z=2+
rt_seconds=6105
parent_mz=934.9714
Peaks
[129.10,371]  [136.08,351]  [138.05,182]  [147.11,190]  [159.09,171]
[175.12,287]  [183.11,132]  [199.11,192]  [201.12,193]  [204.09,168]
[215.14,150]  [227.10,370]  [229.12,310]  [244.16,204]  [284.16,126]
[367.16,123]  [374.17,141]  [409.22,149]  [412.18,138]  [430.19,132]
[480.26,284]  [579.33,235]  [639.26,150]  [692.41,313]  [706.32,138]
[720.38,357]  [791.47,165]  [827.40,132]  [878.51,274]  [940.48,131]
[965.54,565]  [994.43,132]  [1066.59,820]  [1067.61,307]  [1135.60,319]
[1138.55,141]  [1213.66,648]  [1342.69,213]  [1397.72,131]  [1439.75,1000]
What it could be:
1. LDSNPEFTSSVIVAYAR	50%
2. LDSNPEFTSSVLVAYAR	50%
Mass alone cannot separate the I and L versions.
Measured neutral mass: 1867.928 Da
Fragment matches (top candidate): Y immonium = 136.08 | y1 = 175.12 | internal-PE-28 = 199.11 | a2 = 201.12 | internal-PE = 227.10 | b2 = 229.12 | internal-PEF = 374.17 | y3 = 409.22 | b4-18 = 412.18 | b4 = 430.19 | y4 = 480.26 | y5 = 579.33 | b6-17 = 639.26 | y6 = 692.41 | y13^2 = 720.38 | y7 = 791.47 | y8 = 878.51 | y9 = 965.54 | y10 = 1066.59 | y11 = 1213.66 | y12 = 1342.69 | y13 = 1439.75

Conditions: Digestion was done with trypsin.